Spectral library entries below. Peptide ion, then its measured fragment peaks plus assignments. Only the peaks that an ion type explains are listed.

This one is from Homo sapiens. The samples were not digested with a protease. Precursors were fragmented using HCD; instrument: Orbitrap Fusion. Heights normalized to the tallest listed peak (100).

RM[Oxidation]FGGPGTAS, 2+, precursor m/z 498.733
- 106.050: 23.13% "y1"
- 112.087: 3.61% "immonium R-NH3"
- 120.081: 3.60% "immonium F"
- 127.086: 4.71% "int(GP-CO)"
- 145.097: 6.90% "int(TA-CO)"
- 155.081: 6.04% "int(GP)"
- 159.076: 11.73% "y2-H2O"
- 173.092: 5.98% "int(TA)"
- 177.087: 41.76% "y2"
- 212.103: 2.16% "int(GGP)"
- 238.119: 18.25% "int(PGT-H2O)"
- 240.146: 2.39% "b2-CH4SO"
- 256.129: 4.34% "int(PGT)"
- 260.124: 3.61% "y3-H2O"
- 278.135: 2.33% "y3"
- 304.144: 6.55% "b2"
- 360.169: 10.49% "b7 2+"
- 401.687: 40.83% "b8-H2O 2+"
- 410.693: 43.83% "b8 2+"
- 414.202: 4.25% "y5-H2O"
- 432.211: 15.12% "y5"
- 437.206: 100.00% "b9-H2O 2+"
- 444.236: 6.08% "b4-CH4SO"
- 446.211: 42.67% "b9 2+"
- 451.212: 7.29% "b3"
- 489.231: 3.47% "y6"
- 489.727: 90.96% "precursor-H2O 2+"
- 501.257: 31.59% "b5-CH4SO"
- 508.234: 11.58% "b4"
- 537.261: 7.16% "a5"
- 546.253: 1.99% "y7"
- 565.256: 92.31% "b5"
- 598.310: 2.09% "b6-CH4SO"
- 655.331: 18.96% "b7-CH4SO"
- 691.334: 2.29% "a7"
- 693.325: 2.82% "y8"
- 719.329: 34.24% "b7"
- 756.378: 12.75% "b8-CH4SO"
- 792.381: 6.59% "a8"
- 802.366: 37.69% "b8-H2O"
- 820.377: 66.34% "b8"
- 827.414: 2.53% "b9-CH4SO"
- 891.414: 8.23% "b9"
Probability: 99%

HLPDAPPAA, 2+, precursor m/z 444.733
- 86.096: 4.51% "immonium L/I"
- 90.055: 5.90% "y1"
- 110.071: 12.54% "immonium H"
- 141.102: 5.21% "int(AP-CO)"
- 161.092: 1.74% "y2"
- 169.097: 9.54% "int(AP)"
- 195.113: 1.93% "int(PP)"
- 213.087: 3.05% "int(PD)"
- 223.156: 23.31% "a2"
- 251.151: 47.86% "b2"
- 258.145: 26.09% "y3"
- 266.150: 3.87% "int(APP)"
- 284.124: 4.74% "int(PDA)"
- 316.164: 46.81% "b6 2+"
- 355.198: 28.81% "y4"
- 364.690: 34.39% "b7 2+"
- 400.209: 15.50% "b8 2+"
- 435.728: 3.23% "precursor-H2O 2+"
- 463.230: 8.01% "b4"
- 506.273: 10.35% "a5"
- 516.257: 2.43% "b5-H2O"
- 534.268: 100.00% "b5"
- 549.266: 1.55% "int(PDAPPA)"
- 631.320: 19.15% "b6"
- 638.314: 1.79% "y7"
- 799.410: 7.75% "b8"
Probability: 99%

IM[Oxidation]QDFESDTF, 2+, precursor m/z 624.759
- 102.055: 16.25% "immonium E"
- 120.080: 100.00% "immonium F"
- 166.086: 95.98% "y1"
- 197.128: 14.89% "b2-CH4SO"
- 249.123: 9.40% "y2-H2O"
- 261.126: 34.85% "b2"
- 267.134: 52.01% "y2"
- 382.161: 9.77% "y3"
- 389.186: 10.43% "b3"
- 391.129: 13.97% "int(M[Oxidation]QD)"
- 391.162: 10.37% "int(QDF)"
- 451.182: 20.07% "y4-H2O"
- 469.193: 14.89% "y4"
- 504.213: 27.89% "b4"
- 598.239: 13.72% "y5"
- 615.753: 88.78% "precursor-H2O 2+"
- 651.281: 40.21% "b5"
- 780.323: 58.32% "b6"
- 867.357: 21.09% "b7"
- 982.381: 46.97% "b8"
- 1065.421: 12.92% "b9-H2O"
- 1083.431: 45.92% "b9"
Probability: 99%